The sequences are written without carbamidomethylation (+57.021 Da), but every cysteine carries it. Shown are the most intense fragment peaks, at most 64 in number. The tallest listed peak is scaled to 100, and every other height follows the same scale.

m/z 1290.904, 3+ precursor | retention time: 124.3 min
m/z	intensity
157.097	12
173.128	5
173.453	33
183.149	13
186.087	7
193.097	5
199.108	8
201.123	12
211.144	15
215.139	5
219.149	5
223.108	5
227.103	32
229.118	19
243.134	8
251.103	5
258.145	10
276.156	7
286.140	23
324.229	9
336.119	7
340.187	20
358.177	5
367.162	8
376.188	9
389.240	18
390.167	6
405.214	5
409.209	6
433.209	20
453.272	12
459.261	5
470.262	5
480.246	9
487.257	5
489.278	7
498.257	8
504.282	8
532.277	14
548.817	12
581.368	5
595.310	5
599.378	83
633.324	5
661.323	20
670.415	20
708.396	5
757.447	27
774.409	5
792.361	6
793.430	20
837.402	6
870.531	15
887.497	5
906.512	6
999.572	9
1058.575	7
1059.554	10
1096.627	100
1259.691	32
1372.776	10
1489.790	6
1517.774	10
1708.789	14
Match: GVEFVEMNDCDNCCGFGGSYSLLYPEISAPILEK
Chance of being right: 0.90
Alternative assignments: none in contention
PTMs: only the fixed ones
Chemical formula: C168H252N40O57S4
Calculated mass: 3869.6933 Da
Matched intensity: 77%
Protein match: Putative iron-sulfur cluster-binding protein (HMPREF0397_1653, D5REL8)
Position in protein: 634-667
Protein's organism: Fusobacterium nucleatum
Residues the ladder does not order: G1-V2, N8-L22, P30-I31, E33-K34
Interpreted peaks: b2 at 157.097; int SL-CO at 173.128; int PI-CO at 183.149; int PE-CO at 199.108; int SL at 201.123; int PI at 211.144; int EI-CO at 215.139; int SY-CO at 223.108; int PE at 227.103; int VE at 229.118; int EI at 243.134; int SY at 251.103; a3 at 258.145; y2 at 276.156; b3 at 286.140; int PIL at 324.229; int PEI at 340.187; int VEF-H2O at 358.177; int VEF at 376.188; y3 at 389.240; int YPE at 390.167; a4 at 405.214; b4 at 433.209; int PILE at 453.272; int PEISA at 498.257; a5 at 504.282; b5 at 532.277; y10++ at 548.817; y5-H2O at 581.368; int PEISAP at 595.310; y5 at 599.378; a6 at 633.324; b6 at 661.323; y6 at 670.415; y7 at 757.447; b7 at 792.361; y8 at 870.531; y9 at 999.572; y10 at 1096.627; y11 at 1259.691; y12 at 1372.776

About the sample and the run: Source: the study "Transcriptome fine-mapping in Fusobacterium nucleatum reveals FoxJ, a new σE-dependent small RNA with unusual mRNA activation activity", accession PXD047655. The sample was sourced from Fusobacterium nucleatum subsp. nucleatum ATCC 23726. Recorded for this sample: strain: ATCC 23726; material: cells; genome: NZ_CP028109.1. The proteins were cleaved with trypsin. Spectra were acquired by HCD fragmentation; the instrument was Orbitrap Fusion.